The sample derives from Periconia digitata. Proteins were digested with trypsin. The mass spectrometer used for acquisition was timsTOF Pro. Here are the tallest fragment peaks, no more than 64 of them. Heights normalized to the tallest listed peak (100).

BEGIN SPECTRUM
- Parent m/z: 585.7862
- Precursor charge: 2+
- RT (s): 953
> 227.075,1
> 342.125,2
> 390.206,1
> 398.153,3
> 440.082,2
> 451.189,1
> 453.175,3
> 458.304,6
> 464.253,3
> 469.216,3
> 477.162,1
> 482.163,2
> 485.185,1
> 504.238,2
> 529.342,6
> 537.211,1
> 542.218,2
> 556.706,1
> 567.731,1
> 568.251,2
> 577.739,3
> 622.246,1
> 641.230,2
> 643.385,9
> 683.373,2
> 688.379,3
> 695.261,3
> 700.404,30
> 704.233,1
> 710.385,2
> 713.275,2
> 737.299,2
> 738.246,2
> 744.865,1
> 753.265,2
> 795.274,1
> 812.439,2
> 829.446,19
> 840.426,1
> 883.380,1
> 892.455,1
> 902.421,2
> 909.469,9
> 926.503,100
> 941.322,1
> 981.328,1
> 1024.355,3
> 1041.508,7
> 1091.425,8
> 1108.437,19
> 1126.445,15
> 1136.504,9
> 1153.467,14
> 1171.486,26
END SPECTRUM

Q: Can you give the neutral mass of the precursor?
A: The neutral mass is 1169.558 Da, from (m/z − 1.00728) × 2.

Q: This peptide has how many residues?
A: Residues: 11.

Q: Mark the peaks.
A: 458.30 [y4], 529.34 [y5 +A], 643.39 [y6 +N], 700.40 [y7 +G], 829.45 [y8 +E], 926.50 [y9 +P], 1041.51 [y10 +D], 342.13 [b3 +EDP], 713.28 [b7], 883.38 [b9 +GI], 683.37 [y7-NH3], 909.47 [y9-NH3], 695.26 [b7-H2O], 753.27 [b8-NH3]

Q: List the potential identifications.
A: EDPEGNAGIIR
Reliability: 99%
Lower-ranked matches: none

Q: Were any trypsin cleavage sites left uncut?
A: The peptide contains none.

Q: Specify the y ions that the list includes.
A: y4, y5, y6, y7, y8, y9 and y10.